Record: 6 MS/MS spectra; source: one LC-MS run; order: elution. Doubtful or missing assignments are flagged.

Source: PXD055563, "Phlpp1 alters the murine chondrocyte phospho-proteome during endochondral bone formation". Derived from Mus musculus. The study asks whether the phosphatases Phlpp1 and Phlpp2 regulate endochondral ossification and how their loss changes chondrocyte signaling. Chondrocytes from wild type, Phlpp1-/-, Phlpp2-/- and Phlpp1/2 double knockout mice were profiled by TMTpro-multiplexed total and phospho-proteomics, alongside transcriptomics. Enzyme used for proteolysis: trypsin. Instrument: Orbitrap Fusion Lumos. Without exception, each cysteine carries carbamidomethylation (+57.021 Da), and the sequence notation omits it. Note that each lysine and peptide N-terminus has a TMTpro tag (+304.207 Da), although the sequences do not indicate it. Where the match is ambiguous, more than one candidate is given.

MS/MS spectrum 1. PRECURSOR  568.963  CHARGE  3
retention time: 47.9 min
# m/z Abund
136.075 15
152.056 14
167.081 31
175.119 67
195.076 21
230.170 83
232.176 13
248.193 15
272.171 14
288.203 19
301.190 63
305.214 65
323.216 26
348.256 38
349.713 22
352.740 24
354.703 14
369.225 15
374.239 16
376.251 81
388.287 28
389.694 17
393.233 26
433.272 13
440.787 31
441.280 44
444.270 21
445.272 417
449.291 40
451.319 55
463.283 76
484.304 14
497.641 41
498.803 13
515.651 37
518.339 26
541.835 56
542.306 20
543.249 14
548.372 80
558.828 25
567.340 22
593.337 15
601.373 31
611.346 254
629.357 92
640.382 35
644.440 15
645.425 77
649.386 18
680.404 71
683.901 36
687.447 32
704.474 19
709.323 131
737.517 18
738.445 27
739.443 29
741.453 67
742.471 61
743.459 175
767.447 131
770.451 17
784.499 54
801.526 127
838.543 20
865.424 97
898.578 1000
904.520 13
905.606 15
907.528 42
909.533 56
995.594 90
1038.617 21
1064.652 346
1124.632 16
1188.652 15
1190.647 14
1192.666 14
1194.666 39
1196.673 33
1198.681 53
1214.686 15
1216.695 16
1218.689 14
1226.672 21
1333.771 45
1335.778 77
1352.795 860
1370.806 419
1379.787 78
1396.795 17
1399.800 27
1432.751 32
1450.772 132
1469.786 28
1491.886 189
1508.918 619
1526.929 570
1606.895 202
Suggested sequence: AS[Phospho]PS[Phospho]PPPKR
Reliability: 0.99
Modified residues: phosphorylation on S2 and phosphorylation on S4; Backbone bonds with an ion: 6 of 8; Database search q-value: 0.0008
Annotated peaks:
y(1): 175.119
y(3): 704.474
y(3)^2: 352.740
y(4): 801.526
y(5): 898.578
b(1): 376.251
b(2): 543.249
y(3)-NH3: 687.447
y(4)-NH3: 784.499
y(5)-NH3^2: 441.280
y(6)-H3PO4^2: 484.304
y(7)-H3PO4: 1064.652
b(2)-H3PO4: 445.272
b(4)-H3PO4: 709.323
a(1): 348.256
cleaved tag: 305.214

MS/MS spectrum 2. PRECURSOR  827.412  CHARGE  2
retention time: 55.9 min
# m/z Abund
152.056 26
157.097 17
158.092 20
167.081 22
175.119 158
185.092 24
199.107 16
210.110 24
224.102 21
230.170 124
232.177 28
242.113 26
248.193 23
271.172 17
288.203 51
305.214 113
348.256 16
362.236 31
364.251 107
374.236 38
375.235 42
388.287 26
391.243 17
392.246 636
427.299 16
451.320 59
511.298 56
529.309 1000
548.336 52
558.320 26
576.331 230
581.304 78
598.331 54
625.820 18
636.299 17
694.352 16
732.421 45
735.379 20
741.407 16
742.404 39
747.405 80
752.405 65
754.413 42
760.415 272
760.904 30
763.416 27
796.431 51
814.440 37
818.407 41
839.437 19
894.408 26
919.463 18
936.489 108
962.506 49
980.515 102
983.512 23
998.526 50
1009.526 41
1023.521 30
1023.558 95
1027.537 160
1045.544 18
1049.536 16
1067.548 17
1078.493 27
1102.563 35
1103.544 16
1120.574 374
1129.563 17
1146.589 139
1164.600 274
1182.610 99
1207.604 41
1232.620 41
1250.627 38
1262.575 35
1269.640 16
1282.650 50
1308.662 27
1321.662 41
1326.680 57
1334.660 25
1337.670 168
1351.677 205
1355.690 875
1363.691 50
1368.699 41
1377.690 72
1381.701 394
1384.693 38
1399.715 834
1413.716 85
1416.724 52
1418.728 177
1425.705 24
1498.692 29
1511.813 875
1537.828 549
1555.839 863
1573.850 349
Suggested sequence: SPSPSPTS[Phospho]PGSLR
Reliability: 0.98
Modified residues: phosphorylation on S8; Backbone bonds with an ion: 7 of 12
Annotated peaks:
y(1): 175.119
y(2): 288.203
y(3): 375.235
y(5): 529.309
y(8): 894.408
y(10): 1078.493
y(12): 1262.575
b(1): 392.246
b(3): 576.331
b(5): 760.415
y(1)-NH3: 158.092
y(5)-H2O: 511.298
y(6)-H3PO4: 598.331
y(8)-H3PO4: 796.431
y(10)-H3PO4: 980.515
y(11)-H3PO4: 1067.548
y(12)-H3PO4: 1164.600
b(3)-H2O: 558.320
b(5)-H2O: 742.404
b(8)-H3PO4: 1027.537
a(1): 364.251
a(3): 548.336
a(5): 732.421
p-H2O^2: 818.407
PGS-H2O internal: 224.102
PGS internal: 242.113
cleaved tag: 305.214

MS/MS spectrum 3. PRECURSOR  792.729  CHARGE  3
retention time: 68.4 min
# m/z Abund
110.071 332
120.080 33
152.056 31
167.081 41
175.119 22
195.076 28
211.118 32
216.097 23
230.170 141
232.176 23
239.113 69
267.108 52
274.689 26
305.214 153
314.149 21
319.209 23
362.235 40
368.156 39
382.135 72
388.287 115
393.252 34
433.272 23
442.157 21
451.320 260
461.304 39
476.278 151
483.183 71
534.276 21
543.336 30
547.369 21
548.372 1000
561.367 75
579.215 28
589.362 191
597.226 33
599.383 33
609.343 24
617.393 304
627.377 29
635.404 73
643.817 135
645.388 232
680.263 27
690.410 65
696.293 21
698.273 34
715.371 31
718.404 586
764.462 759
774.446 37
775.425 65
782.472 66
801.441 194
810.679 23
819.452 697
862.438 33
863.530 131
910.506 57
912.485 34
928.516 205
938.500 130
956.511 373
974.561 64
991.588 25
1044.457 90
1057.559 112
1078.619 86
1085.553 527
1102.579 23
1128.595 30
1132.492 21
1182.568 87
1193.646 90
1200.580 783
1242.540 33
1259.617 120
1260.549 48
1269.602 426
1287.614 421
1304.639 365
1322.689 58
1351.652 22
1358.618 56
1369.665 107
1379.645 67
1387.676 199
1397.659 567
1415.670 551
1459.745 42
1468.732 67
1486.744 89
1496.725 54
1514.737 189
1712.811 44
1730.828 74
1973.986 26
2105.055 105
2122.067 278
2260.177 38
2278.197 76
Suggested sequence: GNLETHEDSQVFS[Phospho]PK
Reliability: 0.99
Modified residues: phosphorylation on S13; Backbone bonds with an ion: 14 of 14; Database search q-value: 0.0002
Annotated peaks:
y(1): 451.320
y(2): 548.372
y(2)^2: 274.689
y(3): 715.371
y(4): 862.438
b(1): 362.235
b(2): 476.278
b(3): 589.362
b(4): 718.404
b(5): 819.452
b(6): 956.511
b(7): 1085.553
b(8): 1200.580
b(9): 1287.614
b(10): 1415.670
b(11): 1514.737
y(3)-H3PO4: 617.393
y(4)-H3PO4: 764.462
y(5)-H3PO4: 863.530
y(6)-H3PO4: 991.588
y(7)-H3PO4: 1078.619
y(8)-H3PO4: 1193.646
y(9)-H3PO4: 1322.689
y(10)-H3PO4: 1459.745
b(5)-H2O: 801.441
b(6)-H2O: 938.500
b(7)-H2O^2: 534.276
b(8)-H2O: 1182.568
b(9)-H2O: 1269.602
b(10)-H2O: 1397.659
b(11)-H2O: 1496.725
b(13)-H3PO4: 1730.828
a(3): 561.367
a(4): 690.410
a(6): 928.516
a(7): 1057.559
a(9): 1259.617
a(10): 1387.676
a(11): 1486.744
TH-CO internal: 211.118
SQ internal: 216.097
TH internal: 239.113
HE internal: 267.108
ETH internal: 368.156
HED internal: 382.135
THED internal: 483.183
immonium H: 110.071
immonium F: 120.080
cleaved tag: 305.214

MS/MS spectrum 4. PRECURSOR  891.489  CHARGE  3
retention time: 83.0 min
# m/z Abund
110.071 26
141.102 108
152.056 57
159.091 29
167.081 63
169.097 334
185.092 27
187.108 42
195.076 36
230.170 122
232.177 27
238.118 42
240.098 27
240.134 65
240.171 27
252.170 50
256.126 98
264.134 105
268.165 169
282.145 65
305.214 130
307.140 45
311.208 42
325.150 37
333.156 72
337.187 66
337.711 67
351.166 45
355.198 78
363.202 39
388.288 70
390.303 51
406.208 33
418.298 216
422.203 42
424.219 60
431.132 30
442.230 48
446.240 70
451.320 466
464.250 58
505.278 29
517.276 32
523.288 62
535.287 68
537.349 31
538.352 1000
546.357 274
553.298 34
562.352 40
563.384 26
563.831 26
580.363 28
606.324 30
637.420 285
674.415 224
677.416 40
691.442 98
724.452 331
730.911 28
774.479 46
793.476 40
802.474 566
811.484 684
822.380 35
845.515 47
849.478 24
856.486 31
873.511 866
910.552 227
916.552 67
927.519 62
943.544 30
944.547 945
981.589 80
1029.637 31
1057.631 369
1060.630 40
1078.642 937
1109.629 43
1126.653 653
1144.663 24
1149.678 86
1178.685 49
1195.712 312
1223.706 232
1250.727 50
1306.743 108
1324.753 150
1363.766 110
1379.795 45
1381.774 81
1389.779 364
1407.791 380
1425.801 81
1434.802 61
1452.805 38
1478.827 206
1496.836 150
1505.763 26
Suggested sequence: LQQQAALS[Phospho]PTTAPAVSSVSK
Reliability: 0.95
Modified residues: phosphorylation on S8; Backbone bonds with an ion: 17 of 19; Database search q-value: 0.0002
Annotated peaks:
y(1): 451.320
y(2): 538.352
y(3): 637.420
y(4): 724.452
y(5): 811.484
y(6): 910.552
y(7): 981.589
y(8): 1078.642
y(9): 1149.678
y(10): 1250.727
b(1): 418.298
b(2): 546.357
b(3): 674.415
b(4): 802.474
b(5): 873.511
b(6): 944.547
b(7): 1057.631
y(5)-H2O: 793.476
y(8)-H2O: 1060.630
b(5)-NH3: 856.486
b(6)-NH3: 927.519
b(8)-H3PO4: 1126.653
b(9)-H3PO4: 1223.706
b(10)-H3PO4: 1324.753
b(11)-H3PO4: 1425.801
b(11)-H2O: 1505.763
b(12)-H3PO4: 1496.836
a(1): 390.303
a(4): 774.479
a(5): 845.515
a(6): 916.552
a(7): 1029.637
AP-CO internal: 141.102
AP internal: 169.097
VS internal: 187.108
APA internal: 240.134
PAV internal: 268.165
PAVS internal: 355.198
PAVSS internal: 442.230
cleaved tag: 305.214

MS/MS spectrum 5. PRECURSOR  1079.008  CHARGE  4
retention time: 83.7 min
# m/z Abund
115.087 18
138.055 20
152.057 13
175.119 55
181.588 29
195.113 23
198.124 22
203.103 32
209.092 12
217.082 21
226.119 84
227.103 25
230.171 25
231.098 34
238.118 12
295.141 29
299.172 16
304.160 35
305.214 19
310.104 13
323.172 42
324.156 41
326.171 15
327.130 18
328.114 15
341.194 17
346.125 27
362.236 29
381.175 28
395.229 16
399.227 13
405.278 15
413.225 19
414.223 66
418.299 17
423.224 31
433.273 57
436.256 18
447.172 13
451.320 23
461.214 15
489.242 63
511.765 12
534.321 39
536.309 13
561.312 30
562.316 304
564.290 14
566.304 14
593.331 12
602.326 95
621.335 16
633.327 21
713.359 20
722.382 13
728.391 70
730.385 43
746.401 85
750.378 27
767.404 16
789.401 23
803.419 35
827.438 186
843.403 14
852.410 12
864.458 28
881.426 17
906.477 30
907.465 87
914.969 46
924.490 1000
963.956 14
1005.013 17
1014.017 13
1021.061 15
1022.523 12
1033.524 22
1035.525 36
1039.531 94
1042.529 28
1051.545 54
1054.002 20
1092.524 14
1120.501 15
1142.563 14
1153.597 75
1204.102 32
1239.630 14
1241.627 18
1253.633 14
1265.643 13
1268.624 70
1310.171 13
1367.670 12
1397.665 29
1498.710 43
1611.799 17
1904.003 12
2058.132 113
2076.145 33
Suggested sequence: GAEPSPGGT[Phospho]PQPSRPGS[Phospho]PTGPPEVITEDTQPPQLGQER
Reliability: 0.50
Lower-ranked matches: GAEPS[Phospho]PGGTPQPSRPGS[Phospho]PTGPPEVITEDTQPPQLGQER (0.40)
The peaks do not settle the modification site.
Annotated peaks (top candidate):
y(1): 175.119
y(2): 304.160
y(4): 489.242
y(5): 602.326
y(6): 730.385
y(7): 827.438
y(7)^2: 414.223
y(8): 924.490
y(10): 1153.597
y(11): 1268.624
y(12): 1397.665
y(13): 1498.710
y(14): 1611.799
b(1): 362.236
b(2): 433.273
b(3): 562.316
b(5): 746.401
b(14)^2: 852.410
y(6)-NH3: 713.359
y(8)-H2O: 906.477
y(8)-NH3: 907.465
y(9)-NH3: 1035.525
b(5)-H2O: 728.391
b(9)-H2O: 1120.501
b(11)-H3PO4: 1265.643
b(14)-H3PO4^2: 803.419
b(14)-H2O^2: 843.403
b(17)-H3PO4^2: 963.956
a(2): 405.278
a(3): 534.321
PP internal: 195.113
PQ-CO internal: 198.124
TE-CO internal: 203.103
EP-H2O internal: 209.092
DT internal: 217.082
PQ internal: 226.119
EP internal: 227.103
TE internal: 231.098
QLG internal: 299.172
PQP internal: 323.172
PPE internal: 324.156
PEV internal: 326.171
TED-H2O internal: 328.114
PSR internal: 341.194
TED internal: 346.125
GPPE internal: 381.175
PPEV internal: 423.224
PPQL internal: 436.256
TEDT internal: 447.172
PPEVI internal: 536.309
PQPSR internal: 566.304
PPQLGQ internal: 621.335
cleaved tag: 305.214

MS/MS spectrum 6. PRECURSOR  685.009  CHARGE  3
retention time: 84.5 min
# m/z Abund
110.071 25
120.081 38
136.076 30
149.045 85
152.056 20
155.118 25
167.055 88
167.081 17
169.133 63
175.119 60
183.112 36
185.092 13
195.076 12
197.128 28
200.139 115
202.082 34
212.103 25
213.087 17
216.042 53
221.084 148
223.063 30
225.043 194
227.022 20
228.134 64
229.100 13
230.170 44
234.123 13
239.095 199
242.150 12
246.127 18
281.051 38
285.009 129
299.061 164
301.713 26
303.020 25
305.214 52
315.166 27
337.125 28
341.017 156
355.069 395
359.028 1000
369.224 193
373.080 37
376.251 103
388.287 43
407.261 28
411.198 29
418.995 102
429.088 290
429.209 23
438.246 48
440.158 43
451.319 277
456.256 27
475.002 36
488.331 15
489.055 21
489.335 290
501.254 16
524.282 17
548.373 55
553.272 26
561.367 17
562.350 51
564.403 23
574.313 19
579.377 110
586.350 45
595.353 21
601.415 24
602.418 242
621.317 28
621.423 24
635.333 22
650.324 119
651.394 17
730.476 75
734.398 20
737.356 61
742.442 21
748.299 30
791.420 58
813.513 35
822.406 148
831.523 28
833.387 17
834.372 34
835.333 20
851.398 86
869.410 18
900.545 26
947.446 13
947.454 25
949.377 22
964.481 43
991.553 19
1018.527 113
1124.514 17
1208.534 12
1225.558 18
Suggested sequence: ALIQTCLNSPDS[Phospho]PPR
Reliability: 0.98
Modified residues: phosphorylation on S12; Backbone bonds with an ion: 11 of 14
Annotated peaks:
y(1): 175.119
y(3): 369.224
y(6): 748.299
y(7): 835.333
y(8): 949.377
b(1): 376.251
b(2): 489.335
b(3): 602.418
b(4): 730.476
b(5): 831.523
b(6): 991.553
y(4)-H3PO4: 438.246
y(5)-H3PO4: 553.272
y(6)-H3PO4: 650.324
y(7)-H3PO4: 737.356
y(8)-H3PO4: 851.398
y(9)-H3PO4: 964.481
y(10)-H3PO4: 1124.514
y(11)-H3PO4: 1225.558
b(5)-H2O: 813.513
LNS internal: 315.166
cleaved tag: 305.214